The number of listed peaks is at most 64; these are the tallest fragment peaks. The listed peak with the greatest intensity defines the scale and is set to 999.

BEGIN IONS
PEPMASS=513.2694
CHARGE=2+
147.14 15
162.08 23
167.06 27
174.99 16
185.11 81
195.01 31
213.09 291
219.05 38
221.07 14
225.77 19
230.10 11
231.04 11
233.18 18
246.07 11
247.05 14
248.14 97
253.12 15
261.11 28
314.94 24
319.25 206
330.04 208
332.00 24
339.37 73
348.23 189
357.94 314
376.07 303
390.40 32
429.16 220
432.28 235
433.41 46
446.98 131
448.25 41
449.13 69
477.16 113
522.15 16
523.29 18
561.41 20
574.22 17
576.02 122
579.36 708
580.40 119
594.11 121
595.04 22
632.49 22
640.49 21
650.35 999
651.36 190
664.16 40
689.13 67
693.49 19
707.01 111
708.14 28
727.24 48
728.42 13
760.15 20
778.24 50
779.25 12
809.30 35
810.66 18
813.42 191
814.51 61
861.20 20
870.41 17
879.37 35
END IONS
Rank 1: [+26.0157]-EGYAFIATK (fairly confident, 85%)
Calculated mass: 1024.5229 Da
Protein's organism: Bacillus subtilis
Observed mass: 1024.524 Da
Annotated peaks: 185.11 is a2; 195.01 is b2-H2O; 213.09 is b2; 248.14 is y2; 319.25 is y3; 348.23 is a3; 376.07 is b3; 429.16 is b4-H2O; 432.28 is y4; 433.41 is y4 13C; 579.36 is y5; 580.40 is y5 13C; 594.11 is b5; 595.04 is b5 13C; 632.49 is y6-H2O; 650.35 is y6; 651.36 is y6 13C; 778.24 is b7; 779.25 is b7 13C; 813.42 is y7; 814.51 is y7 13C; 879.37 is b8

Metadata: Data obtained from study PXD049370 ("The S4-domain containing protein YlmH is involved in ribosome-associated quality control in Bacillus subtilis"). The analysed material came from Bacillus subtilis subsp. subtilis str. 168. Enzyme: trypsin. Measured on Q Exactive Plus. Fragment tolerance: 0.5 m/z.